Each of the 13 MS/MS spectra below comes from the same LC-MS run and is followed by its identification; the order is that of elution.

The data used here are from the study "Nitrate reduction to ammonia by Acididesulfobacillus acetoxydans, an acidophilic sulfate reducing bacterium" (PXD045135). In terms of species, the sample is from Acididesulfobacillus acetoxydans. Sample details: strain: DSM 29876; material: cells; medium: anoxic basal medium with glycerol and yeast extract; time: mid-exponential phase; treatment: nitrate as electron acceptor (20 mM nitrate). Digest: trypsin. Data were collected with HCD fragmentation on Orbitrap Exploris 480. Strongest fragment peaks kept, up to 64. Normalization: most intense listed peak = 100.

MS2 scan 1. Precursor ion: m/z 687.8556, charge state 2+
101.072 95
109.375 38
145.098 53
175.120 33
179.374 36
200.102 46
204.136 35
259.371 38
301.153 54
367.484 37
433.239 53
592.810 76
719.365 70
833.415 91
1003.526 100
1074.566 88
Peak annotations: 101.07 -> Q immonium; 145.10 -> a2; 200.10 -> internal AQ; 204.14 -> y2; 301.15 -> b3; 433.24 -> y4; 592.81 -> y12-H2O^2; 719.37 -> y7; 833.42 -> y8; 1003.53 -> y10; 1074.57 -> y11
Proposed peptides: {"TAQAGLNSAQTQGK": 0.90}
Modified residues: none
Mass error: +4.9 ppm

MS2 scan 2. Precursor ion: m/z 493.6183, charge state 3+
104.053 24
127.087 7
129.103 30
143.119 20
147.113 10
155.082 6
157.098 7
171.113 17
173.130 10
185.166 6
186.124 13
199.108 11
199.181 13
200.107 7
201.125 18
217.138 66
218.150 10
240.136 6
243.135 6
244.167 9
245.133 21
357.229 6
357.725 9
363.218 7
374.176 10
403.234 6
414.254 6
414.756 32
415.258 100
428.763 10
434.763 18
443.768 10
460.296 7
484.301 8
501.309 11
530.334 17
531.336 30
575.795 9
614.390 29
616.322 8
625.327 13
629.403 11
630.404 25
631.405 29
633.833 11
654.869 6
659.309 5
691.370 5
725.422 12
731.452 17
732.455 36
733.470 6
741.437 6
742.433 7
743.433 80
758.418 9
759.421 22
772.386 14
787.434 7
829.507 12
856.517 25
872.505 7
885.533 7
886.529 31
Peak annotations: 129.10 -> y1-H2O; 143.12 -> a2; 147.11 -> y1; 171.11 -> b2; 201.13 -> y2-NH3; 218.15 -> y2; 363.22 -> y6^2; 654.87 -> y12^2
Proposed peptides: {"AVAQALEAEHLKAK": 0.90}
Modified residues: none
Mass error: +5.3 ppm
Protein match: Beta-lactamase-like (DEACI_1958, A0A8S0X677)
Taxon: Acididesulfobacillus acetoxydans
Apparently also in the isolation window: MLEIEKPK/2 at m/z 494.28, with 244.17 -> y2; 245.13 -> b2; 374.18 -> b3; 614.39 -> y5; 743.43 -> y6; 856.52 -> y7

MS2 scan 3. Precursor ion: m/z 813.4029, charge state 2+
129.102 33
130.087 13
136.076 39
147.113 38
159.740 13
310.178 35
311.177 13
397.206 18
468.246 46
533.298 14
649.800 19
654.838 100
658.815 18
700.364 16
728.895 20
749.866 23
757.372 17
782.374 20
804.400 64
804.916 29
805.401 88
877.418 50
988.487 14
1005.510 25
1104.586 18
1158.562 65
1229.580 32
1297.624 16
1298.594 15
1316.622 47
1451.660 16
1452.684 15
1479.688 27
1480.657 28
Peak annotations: 129.10 -> y1-H2O; 130.09 -> y1-NH3; 136.08 -> Y immonium; 147.11 -> y1; 310.18 -> y2; 311.18 -> b3-H2O; 397.21 -> y3; 468.25 -> y4; 649.80 -> b12-H2O^2; 658.82 -> b12^2; 782.37 -> y7; 804.40 -> p-H2O^2; 1158.56 -> b10; 1229.58 -> b11; 1297.62 -> y11; 1298.59 -> b12-H2O; 1316.62 -> b12; 1479.69 -> b13
Proposed peptides: {"LSQFDRPAQDASYK": 0.90}
Modified residues: none
Mass error: +4.1 ppm
Protein match: VanW like protein (DEACI_1500, A0A8S0XX91)
Taxon: Acididesulfobacillus acetoxydans

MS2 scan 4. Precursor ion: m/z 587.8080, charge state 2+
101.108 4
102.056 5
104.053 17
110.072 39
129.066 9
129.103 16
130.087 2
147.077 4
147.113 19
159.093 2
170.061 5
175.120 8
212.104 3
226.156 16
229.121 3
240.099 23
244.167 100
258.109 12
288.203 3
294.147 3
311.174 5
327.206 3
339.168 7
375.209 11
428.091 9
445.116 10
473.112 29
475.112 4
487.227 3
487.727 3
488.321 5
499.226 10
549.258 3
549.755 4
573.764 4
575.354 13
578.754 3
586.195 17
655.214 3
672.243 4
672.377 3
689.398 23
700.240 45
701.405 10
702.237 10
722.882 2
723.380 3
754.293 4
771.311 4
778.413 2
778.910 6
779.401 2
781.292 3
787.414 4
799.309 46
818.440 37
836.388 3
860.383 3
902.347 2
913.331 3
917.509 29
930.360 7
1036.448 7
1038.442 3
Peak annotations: 102.06 -> a1; 175.12 -> y1; 240.10 -> b2-H2O; 258.11 -> b2; 288.20 -> y2; 339.17 -> b3-H2O; 488.32 -> y4; 575.35 -> y5; 672.38 -> y6-NH3; 689.40 -> y6; 818.44 -> y7; 917.51 -> y8
Proposed peptides: {"EQVENSSLIR": 0.99}
Modified residues: none
Mass error: +2.1 ppm
Protein match: Aminotransferase (DEACI_0575, A0A8S0WNT7)
Taxon: Acididesulfobacillus acetoxydans

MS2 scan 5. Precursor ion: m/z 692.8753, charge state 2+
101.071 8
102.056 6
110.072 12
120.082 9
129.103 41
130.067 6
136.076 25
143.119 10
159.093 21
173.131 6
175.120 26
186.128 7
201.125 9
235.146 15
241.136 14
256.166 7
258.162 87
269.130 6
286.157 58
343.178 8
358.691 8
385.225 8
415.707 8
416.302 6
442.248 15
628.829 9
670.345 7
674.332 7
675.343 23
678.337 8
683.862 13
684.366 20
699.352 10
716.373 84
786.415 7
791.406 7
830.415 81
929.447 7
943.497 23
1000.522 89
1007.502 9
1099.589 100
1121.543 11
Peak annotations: 101.07 -> Q immonium; 159.09 -> W immonium; 175.12 -> y1; 256.17 -> internal VVG; 258.16 -> a2; 286.16 -> b2; 358.69 -> y6^2; 385.23 -> b3; 415.71 -> y7^2; 442.25 -> b4; 683.86 -> p-H2O^2; 684.37 -> p-NH3^2; 699.35 -> y6-NH3; 716.37 -> y6; 830.42 -> y7; 943.50 -> y8; 1000.52 -> y9; 1099.59 -> y10
Proposed peptides: {"WVVGINPQTNTR": 0.99}
Modified residues: none
Mass error: +7.3 ppm
Protein match: Protein translocase subunit SecD (secD, A0A8S0WYV4)
Taxon: Acididesulfobacillus acetoxydans

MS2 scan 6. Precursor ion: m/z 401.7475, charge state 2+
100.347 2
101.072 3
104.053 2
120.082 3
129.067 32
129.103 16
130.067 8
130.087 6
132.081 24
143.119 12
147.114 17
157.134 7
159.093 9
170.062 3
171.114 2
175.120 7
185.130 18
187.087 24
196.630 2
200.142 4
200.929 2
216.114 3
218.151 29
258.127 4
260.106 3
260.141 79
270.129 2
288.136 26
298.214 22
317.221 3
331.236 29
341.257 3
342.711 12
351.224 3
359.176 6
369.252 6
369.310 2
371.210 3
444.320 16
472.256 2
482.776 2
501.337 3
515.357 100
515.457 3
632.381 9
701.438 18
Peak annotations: 129.10 -> y1-H2O; 130.09 -> y1-NH3; 147.11 -> y1; 157.13 -> internal AI-CO; 159.09 -> W immonium; 185.13 -> internal AI; 200.14 -> y2-H2O; 218.15 -> y2; 258.13 -> internal WA; 260.14 -> a2; 288.14 -> b2; 298.21 -> internal AIL; 331.24 -> y3; 342.71 -> y6-NH3^2; 351.22 -> y6^2; 359.18 -> b3; 369.25 -> internal AILA; 371.21 -> internal WAI; 444.32 -> y4; 472.26 -> b4; 515.36 -> y5; 701.44 -> y6
Proposed peptides: {"TWAILAK": 0.99}
Modified residues: none
Mass error: +6.9 ppm
Protein match: Cyclic dehypoxanthine futalosine synthase (mqnC, A0A8S0VXA0)
Taxon: Acididesulfobacillus acetoxydans

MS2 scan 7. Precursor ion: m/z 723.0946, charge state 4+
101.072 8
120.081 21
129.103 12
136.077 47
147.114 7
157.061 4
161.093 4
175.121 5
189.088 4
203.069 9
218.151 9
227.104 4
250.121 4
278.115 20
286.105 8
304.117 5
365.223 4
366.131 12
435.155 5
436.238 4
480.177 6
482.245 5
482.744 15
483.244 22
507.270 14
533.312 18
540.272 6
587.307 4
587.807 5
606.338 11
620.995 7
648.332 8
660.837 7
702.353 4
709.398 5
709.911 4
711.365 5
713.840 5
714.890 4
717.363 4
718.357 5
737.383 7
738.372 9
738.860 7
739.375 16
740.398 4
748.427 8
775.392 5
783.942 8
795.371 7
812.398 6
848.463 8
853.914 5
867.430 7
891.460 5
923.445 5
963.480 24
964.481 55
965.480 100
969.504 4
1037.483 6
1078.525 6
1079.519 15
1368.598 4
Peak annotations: 101.07 -> Q immonium; 120.08 -> F immonium; 129.10 -> y1-H2O; 147.11 -> y1; 161.09 -> a2; 189.09 -> b2; 218.15 -> y2; 286.11 -> b3-H2O; 304.12 -> b3; 365.22 -> y3; 533.31 -> y5; 648.33 -> y6; 738.86 -> b15^2; 795.37 -> y7; 812.40 -> b16^2; 853.91 -> b17-H2O^2; 923.45 -> y8; 1037.48 -> y9
Proposed peptides: {"STDPGSKDKGGELGFFTQNQM[Oxidation]DPAFAK": 0.90}
Modified residues: oxidation on M21
Mass error: +7.1 ppm
Apparently also in the isolation window: SDYNPEMVANFR/2 at m/z 721.83, with 175.12 -> y1; 203.07 -> b2; 366.13 -> b3; 436.24 -> y3; 480.18 -> b4; 507.27 -> y4; 606.34 -> y5; 737.38 -> y6; 963.48 -> y8

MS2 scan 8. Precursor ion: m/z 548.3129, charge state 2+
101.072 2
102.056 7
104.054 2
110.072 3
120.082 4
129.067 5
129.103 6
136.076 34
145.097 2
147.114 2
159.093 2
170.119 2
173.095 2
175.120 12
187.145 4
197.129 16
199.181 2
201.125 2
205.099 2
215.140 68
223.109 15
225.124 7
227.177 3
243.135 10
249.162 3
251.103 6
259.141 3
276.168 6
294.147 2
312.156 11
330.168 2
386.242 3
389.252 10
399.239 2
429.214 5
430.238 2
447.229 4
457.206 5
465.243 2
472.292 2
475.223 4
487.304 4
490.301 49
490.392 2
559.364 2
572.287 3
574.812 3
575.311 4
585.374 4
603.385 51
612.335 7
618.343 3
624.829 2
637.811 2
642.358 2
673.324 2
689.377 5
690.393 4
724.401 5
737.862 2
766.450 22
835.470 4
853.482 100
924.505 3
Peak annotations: 102.06 -> a1; 136.08 -> Y immonium; 175.12 -> y1; 201.13 -> internal IS; 215.14 -> a2; 223.11 -> internal SY-CO; 225.12 -> b2-H2O; 243.14 -> b2; 251.10 -> internal SY; 259.14 -> y2-NH3; 276.17 -> y2; 312.16 -> b3-H2O; 330.17 -> b3; 389.25 -> y3; 472.29 -> y4-H2O; 475.22 -> b4-H2O; 490.30 -> y4; 585.37 -> y5-H2O; 603.39 -> y5; 766.45 -> y6; 835.47 -> y7-H2O; 853.48 -> y7
Proposed peptides: {"EISYLTLTR": 0.99}
Modified residues: none
Mass error: +12.8 ppm
Protein match: asparagine synthase (glutamine-hydrolyzing) (DEACI_2460, A0A8S0WZ31)
Taxon: Acididesulfobacillus acetoxydans

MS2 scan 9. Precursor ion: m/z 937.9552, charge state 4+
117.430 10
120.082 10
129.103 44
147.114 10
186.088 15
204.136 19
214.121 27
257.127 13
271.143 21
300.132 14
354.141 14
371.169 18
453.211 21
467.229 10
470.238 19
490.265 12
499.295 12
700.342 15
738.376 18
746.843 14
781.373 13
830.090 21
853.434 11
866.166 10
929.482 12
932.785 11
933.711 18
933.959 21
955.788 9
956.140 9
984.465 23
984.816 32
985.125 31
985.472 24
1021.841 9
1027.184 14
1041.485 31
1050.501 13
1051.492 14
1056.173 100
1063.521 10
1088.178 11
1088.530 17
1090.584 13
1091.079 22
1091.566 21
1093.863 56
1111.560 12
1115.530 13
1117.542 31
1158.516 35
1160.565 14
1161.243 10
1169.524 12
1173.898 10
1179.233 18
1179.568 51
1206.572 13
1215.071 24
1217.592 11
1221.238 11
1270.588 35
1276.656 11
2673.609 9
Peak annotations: 120.08 -> F immonium; 129.10 -> y1-H2O; 147.11 -> y1; 186.09 -> internal GQ; 204.14 -> y2; 214.12 -> b2; 257.13 -> internal GQA; 271.14 -> b3; 300.13 -> internal NGQ; 371.17 -> internal NGQA; 453.21 -> b5-NH3; 470.24 -> b5; 490.27 -> y5; 738.38 -> y7; 781.37 -> y14^2; 933.71 -> p-NH3^4; 933.96 -> p-NH3^4+i; 984.47 -> y27^3; 1041.49 -> y10; 1056.17 -> y29^3; 1093.86 -> y30^3; 1117.54 -> y31^3; 1169.52 -> y11; 1179.23 -> y33^3; 1179.57 -> y33^3+i; 1270.59 -> y12
Proposed peptides: {"VNGQAISQSDFDQRVAASEALYKTQGMDFTSAQGK": 0.90}
Modified residues: none
Mass error: +3.2 ppm

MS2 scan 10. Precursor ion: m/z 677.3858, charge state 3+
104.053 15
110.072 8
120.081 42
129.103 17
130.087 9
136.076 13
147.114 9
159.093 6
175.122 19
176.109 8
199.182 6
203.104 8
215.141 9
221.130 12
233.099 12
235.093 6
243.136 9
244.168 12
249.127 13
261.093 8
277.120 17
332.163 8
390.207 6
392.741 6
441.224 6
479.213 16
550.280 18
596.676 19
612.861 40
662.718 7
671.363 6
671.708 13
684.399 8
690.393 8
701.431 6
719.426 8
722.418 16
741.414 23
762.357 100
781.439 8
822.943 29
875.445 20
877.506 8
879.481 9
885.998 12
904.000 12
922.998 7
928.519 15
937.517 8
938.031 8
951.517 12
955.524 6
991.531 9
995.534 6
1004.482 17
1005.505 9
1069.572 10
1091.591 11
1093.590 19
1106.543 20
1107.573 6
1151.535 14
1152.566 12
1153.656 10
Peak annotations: 120.08 -> F immonium; 159.09 -> W immonium; 175.12 -> y1; 215.14 -> a2; 243.14 -> b2; 596.68 -> y15^3; 671.71 -> p-NH3^3; 684.40 -> y5-NH3; 701.43 -> y5; 722.42 -> y12^2; 886.00 -> y15-NH3^2; 928.52 -> b16^2; 937.52 -> b9-H2O; 955.52 -> b9; 1069.57 -> b10
Proposed peptides: {"LESTRPTAVNLFWALRR": 0.90}
Modified residues: none
Mass error: +6.6 ppm
Protein match: Methylthioribose-1-phosphate isomerase (mtnA, A0A8S0X6P2)
Taxon: Acididesulfobacillus acetoxydans

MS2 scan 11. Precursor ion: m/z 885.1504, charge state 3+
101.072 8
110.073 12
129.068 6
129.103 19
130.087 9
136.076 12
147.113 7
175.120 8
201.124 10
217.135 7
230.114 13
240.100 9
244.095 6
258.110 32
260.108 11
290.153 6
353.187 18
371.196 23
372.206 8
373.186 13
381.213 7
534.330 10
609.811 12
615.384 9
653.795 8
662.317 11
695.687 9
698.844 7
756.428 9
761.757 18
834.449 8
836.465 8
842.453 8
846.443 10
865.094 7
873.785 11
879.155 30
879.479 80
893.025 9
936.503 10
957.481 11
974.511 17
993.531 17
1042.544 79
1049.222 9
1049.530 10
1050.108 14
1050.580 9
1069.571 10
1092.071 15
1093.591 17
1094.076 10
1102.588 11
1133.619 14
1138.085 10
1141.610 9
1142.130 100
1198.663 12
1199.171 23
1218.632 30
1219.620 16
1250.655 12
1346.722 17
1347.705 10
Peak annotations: 101.07 -> a1; 129.10 -> y1-H2O; 130.09 -> y1-NH3; 147.11 -> y1; 230.11 -> a2; 240.10 -> b2-H2O; 258.11 -> b2; 353.19 -> b3-H2O; 371.20 -> b3; 373.19 -> internal SER; 615.38 -> y5; 879.16 -> p-H2O^3; 879.48 -> p-NH3^3; 993.53 -> y17^2; 1093.59 -> y19^2; 1133.62 -> y20-NH3^2; 1142.13 -> y20^2; 1198.66 -> y21^2; 1199.17 -> y21^2+i
Proposed peptides: {"QELPSLSDISERQAENLKNQLIK": 0.90}
Modified residues: none
Mass error: +8.0 ppm
Protein match: ATP-dependent RNA helicase CshA (DEACI_0370, A0A8S0Y3W4)
Taxon: Acididesulfobacillus acetoxydans

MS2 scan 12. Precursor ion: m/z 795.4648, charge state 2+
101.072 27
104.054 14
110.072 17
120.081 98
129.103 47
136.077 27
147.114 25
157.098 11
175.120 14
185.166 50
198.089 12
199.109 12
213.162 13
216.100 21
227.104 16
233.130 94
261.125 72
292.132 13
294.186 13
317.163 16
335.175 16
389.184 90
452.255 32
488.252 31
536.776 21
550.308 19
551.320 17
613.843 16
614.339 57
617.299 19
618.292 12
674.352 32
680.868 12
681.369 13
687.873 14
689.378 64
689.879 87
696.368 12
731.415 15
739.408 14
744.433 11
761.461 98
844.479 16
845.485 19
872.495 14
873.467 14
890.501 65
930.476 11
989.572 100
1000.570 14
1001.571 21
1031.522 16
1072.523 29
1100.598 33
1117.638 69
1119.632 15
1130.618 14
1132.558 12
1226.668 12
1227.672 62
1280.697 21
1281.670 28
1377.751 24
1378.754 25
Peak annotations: 101.07 -> Q immonium; 120.08 -> F immonium; 129.10 -> y1-H2O; 136.08 -> Y immonium; 147.11 -> y1; 185.17 -> a2; 199.11 -> internal EP-CO; 213.16 -> b2; 227.10 -> internal EP; 233.13 -> internal PY-CO; 261.13 -> internal PY; 292.13 -> internal YQ; 294.19 -> y2; 389.18 -> internal PYQ; 452.26 -> y4; 488.25 -> internal VPYQ; 550.31 -> y10-H2O^2; 551.32 -> y5; 617.30 -> internal PYQVE; 680.87 -> y12-NH3^2; 681.37 -> y12-NH3^2+i; 689.38 -> y12^2; 689.88 -> y12^2+i; 744.43 -> y7-NH3; 761.46 -> y7; 872.50 -> y8-H2O; 873.47 -> y8-NH3; 890.50 -> y8; 989.57 -> y9; 1100.60 -> y10-NH3; 1117.64 -> y10; 1280.70 -> y11; 1377.75 -> y12; 1378.75 -> y12+i
Proposed peptides: {"LVPYQVEPIVSAFK": 0.90}
Modified residues: none
Mass error: +18.0 ppm
Protein match: Nitrate reductase (DEACI_2562, A0A8S0WZB7)
Taxon: Acididesulfobacillus acetoxydans
Apparently also in the isolation window: AGSFPEGVELAIAEAK/2 at m/z 794.92, with 216.10 -> b3; 844.48 -> y8; 1000.57 -> y10; 1226.67 -> y12

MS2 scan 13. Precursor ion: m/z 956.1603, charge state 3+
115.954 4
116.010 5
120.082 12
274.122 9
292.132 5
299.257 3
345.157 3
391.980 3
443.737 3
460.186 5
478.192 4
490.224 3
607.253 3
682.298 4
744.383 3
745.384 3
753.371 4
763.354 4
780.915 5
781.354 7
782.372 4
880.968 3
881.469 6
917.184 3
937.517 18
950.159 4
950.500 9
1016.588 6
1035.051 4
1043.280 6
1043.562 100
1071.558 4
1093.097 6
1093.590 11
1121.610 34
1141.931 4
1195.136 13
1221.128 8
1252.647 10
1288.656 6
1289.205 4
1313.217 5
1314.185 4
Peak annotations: 120.08 -> F immonium; 274.12 -> b3-H2O; 292.13 -> b3; 345.16 -> b4-H2O; 460.19 -> b5-H2O; 478.19 -> b5; 607.25 -> b6-H2O; 682.30 -> b7; 745.38 -> y13^2; 763.35 -> b8-H2O; 780.92 -> y14^2; 781.35 -> b8; 880.97 -> y16^2; 881.47 -> y16^2+i; 937.52 -> y17^2; 950.16 -> p-H2O^3; 950.50 -> p-H2O^3+i; 1016.59 -> y9; 1035.05 -> y19-NH3^2; 1043.56 -> y19^2; 1093.10 -> y20^2; 1093.59 -> y20^2+i; 1121.61 -> y21^2; 1195.14 -> y22^2; 1252.65 -> y23^2
Proposed peptides: {"GSFADFGVPDLSLAFPNDGRLVESLSR": 0.90}
Modified residues: none
Mass error: +10.2 ppm
Protein match: Catalytic LigB subunit of aromatic ring-opening dioxygenase (DEACI_1292, A0A8S0W7D9)
Taxon: Acididesulfobacillus acetoxydans